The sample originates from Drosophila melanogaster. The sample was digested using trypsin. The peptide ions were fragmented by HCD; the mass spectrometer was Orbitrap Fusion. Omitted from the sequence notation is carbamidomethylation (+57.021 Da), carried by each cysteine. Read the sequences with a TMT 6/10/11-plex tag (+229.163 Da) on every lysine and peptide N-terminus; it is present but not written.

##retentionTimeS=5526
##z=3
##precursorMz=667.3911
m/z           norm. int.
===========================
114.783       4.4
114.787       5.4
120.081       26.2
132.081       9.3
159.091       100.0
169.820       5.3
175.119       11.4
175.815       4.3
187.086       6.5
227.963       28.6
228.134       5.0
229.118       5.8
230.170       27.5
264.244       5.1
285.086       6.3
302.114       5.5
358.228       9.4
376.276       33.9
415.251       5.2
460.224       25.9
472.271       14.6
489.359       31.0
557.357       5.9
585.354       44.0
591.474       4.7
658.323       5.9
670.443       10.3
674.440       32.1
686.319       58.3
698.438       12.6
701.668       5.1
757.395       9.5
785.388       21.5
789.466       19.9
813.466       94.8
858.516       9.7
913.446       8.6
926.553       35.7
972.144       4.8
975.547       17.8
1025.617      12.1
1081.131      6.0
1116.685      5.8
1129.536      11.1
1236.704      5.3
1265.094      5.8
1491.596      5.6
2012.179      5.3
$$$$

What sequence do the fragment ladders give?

Precursor neutral mass is 1999.151 Da (m/z 667.3911, charge state 3+).

Here is the y series, read from the C-terminus and starting from water plus a proton (19.018):
y1 376.276: +357.258 = K(+229.16)
y2 489.359: +113.083 = L/I
y4 674.440: +185.081 = tentatively A + N, or G + Q, order unknown
y5 789.466: +115.026 = D
y6 975.547: +186.081 = W
Gap between the last y ion and the whole peptide (MH+): 1024.61 = a gap that this step does not resolve

Starting from a proton (1.007), the b series reads from the N-terminus:
b1 358.228: +357.221 = Q with the terminal +229.16
b2 415.251: +57.023 = G
b3 472.271: +57.020 = G
b4 585.354: +113.083 = L/I
b5 698.438: +113.084 = L/I
b6 813.466: +115.028 = D
b7 926.553: +113.087 = L/I
b8 1025.617: +99.064 = V

Sequence with mass gaps: QGGLLDLVWD{185.081}LK. Leu and Ile weigh the same, so both are written L.

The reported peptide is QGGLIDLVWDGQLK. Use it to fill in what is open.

185.081 = GQ (calculated 185.080)
Calculated mass 1999.151 Da; observed 1999.151 Da.

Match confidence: almost certain
Annotation:
376.276,y1
489.359,y2
674.440,y4
789.466,y5
975.547,y6
358.228,b1
415.251,b2
472.271,b3
585.354,b4
698.438,b5
813.466,b6
926.553,b7
1025.617,b8
557.357,a4
670.443,a5
228.134,int(GGL)
229.118,int(ID)
302.114,int(WD)
159.091,imm. W
230.170,whole tag